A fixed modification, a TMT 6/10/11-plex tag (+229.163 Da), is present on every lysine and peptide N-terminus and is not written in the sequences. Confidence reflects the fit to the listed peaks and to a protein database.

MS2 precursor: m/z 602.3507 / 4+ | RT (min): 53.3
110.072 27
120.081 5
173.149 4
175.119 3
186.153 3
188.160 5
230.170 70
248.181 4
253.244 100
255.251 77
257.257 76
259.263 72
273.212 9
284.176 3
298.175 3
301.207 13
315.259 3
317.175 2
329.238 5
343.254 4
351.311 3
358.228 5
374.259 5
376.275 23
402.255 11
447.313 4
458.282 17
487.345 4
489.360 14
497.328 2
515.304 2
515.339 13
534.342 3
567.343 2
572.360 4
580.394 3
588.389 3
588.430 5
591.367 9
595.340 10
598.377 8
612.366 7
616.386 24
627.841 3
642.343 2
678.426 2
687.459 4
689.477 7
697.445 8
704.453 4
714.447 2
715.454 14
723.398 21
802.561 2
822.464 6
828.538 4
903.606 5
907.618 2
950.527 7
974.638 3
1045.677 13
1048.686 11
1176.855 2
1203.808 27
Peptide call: LDHQVQFGQHVALLGSAK (secure, 99%)
Elemental formula: C103[13C]8H178N28[15N]2O29
Calculated mass: 2405.3585 Da
Precursor mass error: +6.3 ppm
Matched intensity: 26%
Cleavages seen: 11 of 17
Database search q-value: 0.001
Protein: CBM20 domain-containing protein (KIW84_066600, A0A9D4WIK2)
Position in protein: 76-93
Neutral mass: 2405.374 Da
Order not shown by the fragments: F7-L13
Ions assigned:
| m/z | ion |
|---|---|
| 376.275 | y(1) +K |
| 447.313 | y(2) +A |
| 534.342 | y(3) +S |
| 591.367 | y(4) +G |
| 704.453 | y(5) +L |
| 343.254 | b(1) +L |
| 458.282 | b(2) +D |
| 595.340 | b(3) +H |
| 298.175 | b(3)²⁺ |
| 723.398 | b(4) +Q |
| 822.464 | b(5) +V |
| 950.527 | b(6) +Q |
| 315.259 | a(1) |
| 567.343 | a(3) |
| 110.072 | immonium H |
| 120.081 | immonium F |
| 230.170 | whole tag |
Likely interfering peptide: ATLTVLK/2 at m/z 602.41, with b(2) 402.255, y(2) 489.360, b(3) 515.339, y(3) 588.430, b(4) 616.386, y(4) 689.477, b(5) 715.454, y(5) 802.561, b(6) 828.538, y(6) 903.606

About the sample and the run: Derived from Lathyrus oleraceus subsp. oleraceus. Yellow pea seeds were treated with radio frequency processing and the protein isolate was analysed by TMT-labelled global proteomics. Runs are fractions of two TMT plexes; the mixed conditions are labelled within each run. Conditions of this sample: material: seed protein isolate. Digested with trypsin. Instrument | Q Exactive.